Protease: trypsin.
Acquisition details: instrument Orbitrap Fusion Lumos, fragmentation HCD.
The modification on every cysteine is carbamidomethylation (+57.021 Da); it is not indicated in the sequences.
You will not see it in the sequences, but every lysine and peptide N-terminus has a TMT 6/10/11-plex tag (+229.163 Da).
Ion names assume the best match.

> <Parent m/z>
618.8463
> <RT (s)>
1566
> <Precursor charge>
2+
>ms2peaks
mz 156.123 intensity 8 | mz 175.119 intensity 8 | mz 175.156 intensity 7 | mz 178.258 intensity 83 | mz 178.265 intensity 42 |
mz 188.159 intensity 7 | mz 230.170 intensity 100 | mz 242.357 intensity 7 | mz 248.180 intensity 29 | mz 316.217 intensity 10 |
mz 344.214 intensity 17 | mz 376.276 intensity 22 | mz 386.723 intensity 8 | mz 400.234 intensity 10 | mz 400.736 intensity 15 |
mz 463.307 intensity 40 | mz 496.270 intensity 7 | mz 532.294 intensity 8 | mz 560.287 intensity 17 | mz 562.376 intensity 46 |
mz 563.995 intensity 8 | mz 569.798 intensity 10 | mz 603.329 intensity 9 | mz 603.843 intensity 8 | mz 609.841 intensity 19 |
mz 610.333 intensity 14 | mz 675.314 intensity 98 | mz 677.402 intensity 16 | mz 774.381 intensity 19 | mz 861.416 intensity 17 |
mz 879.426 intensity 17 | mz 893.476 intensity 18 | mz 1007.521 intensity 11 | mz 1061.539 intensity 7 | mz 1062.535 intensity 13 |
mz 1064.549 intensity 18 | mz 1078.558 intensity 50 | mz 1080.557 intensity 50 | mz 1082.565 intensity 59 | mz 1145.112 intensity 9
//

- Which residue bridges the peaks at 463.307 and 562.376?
  Here the gap is 99.069, a match for valine (V) with its residue mass of 99.068.

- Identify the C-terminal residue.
  The residue is lysine (K).

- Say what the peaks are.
  230.17 intact tag
675.31 b4
562.38 y3
463.31 y2
376.28 y1
774.38 b5
609.84 precursor-H2O++
893.48 y6
861.42 b6
344.21 b1
560.29 b3
677.40 y4
610.33 precursor-NH3++
316.22 a1
532.29 a3

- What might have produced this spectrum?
  NSEDVSK, 0.99

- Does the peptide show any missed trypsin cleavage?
  None.

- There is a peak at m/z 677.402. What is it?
  The m/z 677.402 peak is y4, meaning the last 4 residues (DVSK), charge 1+.

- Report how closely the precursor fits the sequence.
  The calculated value is m/z 618.8454, and the resulting error is +1.4 ppm.